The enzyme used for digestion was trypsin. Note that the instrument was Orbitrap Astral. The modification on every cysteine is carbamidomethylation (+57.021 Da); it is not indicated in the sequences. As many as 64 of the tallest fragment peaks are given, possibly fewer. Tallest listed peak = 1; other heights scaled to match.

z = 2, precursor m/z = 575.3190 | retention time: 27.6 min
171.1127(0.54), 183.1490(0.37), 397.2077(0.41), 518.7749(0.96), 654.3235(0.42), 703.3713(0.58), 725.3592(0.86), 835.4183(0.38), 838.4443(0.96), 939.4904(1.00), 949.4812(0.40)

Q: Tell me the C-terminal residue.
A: Lysine, symbol K.

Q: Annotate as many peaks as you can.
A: 939.4904 y8; 518.7749 y9++; 838.4443 y7; 725.3592 y6; 654.3235 y5; 397.2077 y3; 183.1490 a2

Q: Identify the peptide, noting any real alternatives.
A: IPTLAAWSYK (prob. 99%)

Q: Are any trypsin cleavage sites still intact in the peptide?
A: None present.

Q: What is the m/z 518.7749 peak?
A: That peak, m/z 518.7749, is y9++: the last 9 residues (PTLAAWSYK), charge 2+.

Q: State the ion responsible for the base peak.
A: It is y8 at m/z 939.4904: the last 8 residues (TLAAWSYK), charge 1+.

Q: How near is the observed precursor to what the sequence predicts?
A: theoretical_mz=575.3188; error=+0.4 ppm.